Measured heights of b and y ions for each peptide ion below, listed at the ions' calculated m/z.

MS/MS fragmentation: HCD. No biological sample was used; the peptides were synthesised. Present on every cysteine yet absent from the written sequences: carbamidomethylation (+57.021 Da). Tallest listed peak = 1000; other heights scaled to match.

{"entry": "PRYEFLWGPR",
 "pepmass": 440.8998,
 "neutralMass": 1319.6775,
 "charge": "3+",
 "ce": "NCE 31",
 "mz_values": [175.119,254.161,258.140,272.172,273.637,329.193,347.171,496.753,515.273,546.267,628.357,693.336,806.420],
 "intensity_values": [175,48,54,94,72,560,64,22,1000,425,102,620,241],
 "assignment": ["y1","b2","y4^2","y2","b4^2","y3","b5^2","b7^2","y4","b4","y5","b5","b6"]}

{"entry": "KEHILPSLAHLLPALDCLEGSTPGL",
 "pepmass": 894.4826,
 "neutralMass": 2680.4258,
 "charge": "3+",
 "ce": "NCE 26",
 "mz_values": [132.102,286.176,387.224,395.204,508.288,563.822,620.364,621.372,676.906,760.951,817.493,875.007,882.453,955.022,1011.564,1076.085,1087.580,1104.596,1148.112,1198.636,1352.805],
 "intensity_values": [18,1000,82,24,28,38,83,79,117,45,50,65,41,126,91,160,27,100,91,252,37],
 "assignment": ["y1","y3","y4","b3","b4","b10^2","b11^2","b5","b12^2","b14^2","b15^2","b16^2","y17^2","b17^2","b18^2","b19^2","y21^2","b20^2","b21^2","b22^2","b12"]}

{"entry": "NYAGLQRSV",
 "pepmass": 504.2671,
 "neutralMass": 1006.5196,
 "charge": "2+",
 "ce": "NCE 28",
 "mz_values": [118.086,205.118,278.114,349.151,361.219,365.714,402.212,406.172,445.728,447.246,489.278,602.362,659.383,730.421,803.416,890.448,893.484],
 "intensity_values": [31,39,248,162,34,8,21,21,21,20,131,61,634,1000,44,9,22],
 "assignment": ["y1","y2","b2","b3","y3","y7^2","b7^2","b4","b8^2","y8^2","y4","y5","y6","y7","b7","b8","y8"]}

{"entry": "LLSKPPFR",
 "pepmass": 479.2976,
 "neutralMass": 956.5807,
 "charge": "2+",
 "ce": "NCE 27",
 "mz_values": [175.119,227.175,258.650,314.207,322.698,366.214,419.240,422.756,516.293,644.388,731.420,783.476,844.504],
 "intensity_values": [92,190,72,56,46,171,40,231,1000,83,712,9,56],
 "assignment": ["y1","b2","y4^2","b3","y5^2","y6^2","y3","y7^2","y4","y5","y6","b7","y7"]}

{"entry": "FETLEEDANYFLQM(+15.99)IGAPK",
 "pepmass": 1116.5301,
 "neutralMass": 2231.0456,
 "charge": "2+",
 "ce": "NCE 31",
 "mz_values": [147.113,244.166,277.118,315.203,372.224,378.166,485.308,632.344,760.402,873.486,1020.555,1183.618,1297.661,1483.725],
 "intensity_values": [79,1000,599,132,550,519,119,190,169,373,702,357,372,154],
 "assignment": ["y1","y2","b2","y3","y4","b3","y5","y6","y7","y8","y9","y10","y11","y13"]}

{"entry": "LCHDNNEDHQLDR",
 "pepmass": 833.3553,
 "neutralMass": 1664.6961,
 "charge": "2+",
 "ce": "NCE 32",
 "mz_values": [175.119,274.122,290.146,403.230,411.181,526.208,531.289,628.269,640.251,668.347,688.786,696.798,776.813,783.374,883.336,912.417,998.363,1026.460,1135.422,1140.503,1255.530,1263.481,1392.589,1491.592],
 "intensity_values": [350,86,122,185,199,179,184,60,50,740,146,1000,424,164,40,155,146,136,63,438,530,56,188,86],
 "assignment": ["y1","b2","y2","y3","b3","b4","y4","y10^2","b5","y5","b11^2","y11^2","y12^2","y6","b7","y7","b8","y8","b9","y9","y10","b10","y11","b12"]}

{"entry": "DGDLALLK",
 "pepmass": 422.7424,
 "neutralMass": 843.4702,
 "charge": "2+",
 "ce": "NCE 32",
 "mz_values": [147.113,173.056,260.197,279.205,288.083,336.718,373.281,401.167,444.318,472.204,557.402,585.288,672.429,729.451],
 "intensity_values": [851,741,963,39,661,7,549,54,1000,100,625,17,332,167],
 "assignment": ["y1","b2","y2","y5^2","b3","y6^2","y3","b4","y4","b5","y5","b6","y6","y7"]}

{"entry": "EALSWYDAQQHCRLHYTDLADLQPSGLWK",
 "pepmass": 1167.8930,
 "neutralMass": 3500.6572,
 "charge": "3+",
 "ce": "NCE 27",
 "mz_values": [201.087,314.171,333.192,401.203,587.282,687.382,815.441,823.362,879.904,928.525,948.434,1029.966,1043.552,1087.047,1114.589,1138.003,1227.673,1287.577,1344.119,1376.667,1408.148,1443.748,1458.198],
 "intensity_values": [300,144,483,103,100,1000,128,120,137,448,279,193,168,122,105,216,266,254,162,172,223,175,198],
 "assignment": ["b2","b3","y2","b4","b5","y6","y7","b13^2","b14^2","y8","b15^2","b16^2","y9","y18^2","y10","b18^2","y11","b21^2","b22^2","y23^2","b23^2","y13","y24^2"]}